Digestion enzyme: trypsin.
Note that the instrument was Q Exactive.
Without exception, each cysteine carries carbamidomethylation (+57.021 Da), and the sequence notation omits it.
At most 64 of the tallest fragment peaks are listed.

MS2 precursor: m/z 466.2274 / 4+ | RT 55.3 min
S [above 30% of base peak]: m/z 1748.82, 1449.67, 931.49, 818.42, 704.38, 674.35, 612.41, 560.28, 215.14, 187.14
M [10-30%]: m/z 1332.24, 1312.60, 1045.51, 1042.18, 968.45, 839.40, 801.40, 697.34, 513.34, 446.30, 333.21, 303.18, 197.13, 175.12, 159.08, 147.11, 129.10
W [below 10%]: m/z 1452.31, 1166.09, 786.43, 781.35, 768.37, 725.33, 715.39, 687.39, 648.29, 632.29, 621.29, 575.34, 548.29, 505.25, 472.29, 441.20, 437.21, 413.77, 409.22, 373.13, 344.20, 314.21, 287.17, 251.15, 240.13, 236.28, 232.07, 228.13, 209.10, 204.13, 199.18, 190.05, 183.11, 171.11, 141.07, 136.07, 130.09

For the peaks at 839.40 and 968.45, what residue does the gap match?
Gap: 129.05 | Match: glutamate (E) | Residue mass: 129.04

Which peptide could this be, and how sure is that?
IGELHACIEAAHQEQR (prob. 90%)

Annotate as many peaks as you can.
b2 at 171.11, y1 at 175.12, y2 at 303.18, internal-GELH at 437.21, y4 at 560.28, y10²⁺ at 621.29, y11-NH3²⁺ at 648.29, y5 at 697.34, y12²⁺ at 725.33, y6 at 768.37, y7 at 839.40, y8 at 968.45, y11 at 1312.60, y12 at 1449.67, y15 at 1748.82

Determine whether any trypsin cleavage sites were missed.
There are none.